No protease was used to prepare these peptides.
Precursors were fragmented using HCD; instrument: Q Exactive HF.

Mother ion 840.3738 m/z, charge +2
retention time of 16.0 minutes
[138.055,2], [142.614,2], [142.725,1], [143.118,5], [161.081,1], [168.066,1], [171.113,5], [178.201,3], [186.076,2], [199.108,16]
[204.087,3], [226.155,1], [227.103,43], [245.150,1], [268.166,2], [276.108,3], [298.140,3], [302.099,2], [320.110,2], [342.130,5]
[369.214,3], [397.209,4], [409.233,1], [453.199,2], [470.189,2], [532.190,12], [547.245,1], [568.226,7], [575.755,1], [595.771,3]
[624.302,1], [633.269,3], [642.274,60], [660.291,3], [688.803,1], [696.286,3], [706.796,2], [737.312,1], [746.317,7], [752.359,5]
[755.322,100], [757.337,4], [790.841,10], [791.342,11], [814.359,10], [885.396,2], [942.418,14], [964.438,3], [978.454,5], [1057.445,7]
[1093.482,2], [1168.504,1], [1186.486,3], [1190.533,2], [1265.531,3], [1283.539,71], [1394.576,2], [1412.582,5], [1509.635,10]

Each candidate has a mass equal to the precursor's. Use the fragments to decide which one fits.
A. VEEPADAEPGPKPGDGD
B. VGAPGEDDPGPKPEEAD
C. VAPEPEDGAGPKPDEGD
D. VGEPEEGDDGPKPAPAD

Best fit: C
Match counts for b and y ions: 1 for A, 1 for B, 19 for C and 2 for D.

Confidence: 0.99
Labelled peaks:
755.32  y15^2
1283.54  y13
642.27  y13^2
227.10  PE internal
199.11  PE-28 internal
942.42  y10
532.19  y5
791.34  y16^2 13C
1509.64  y15
790.84  y16^2
814.36  y8
746.32  y15-18^2
1057.45  y11
568.23  PEPED internal
171.11  b2
1412.58  y14
143.12  a2
342.13  PED internal
397.21  b4
757.34  y7
633.27  y13-18^2
298.14  APE internal
1186.49  y12
1265.53  y13-18
660.29  y6
369.21  a4
453.20  PEPE internal
885.40  y9
268.17  b3
706.80  y14^2
302.10  y3-18
320.11  y3
1394.58  y14-18
470.19  PEDGA internal
624.30  PKPDEG internal
226.16  PK internal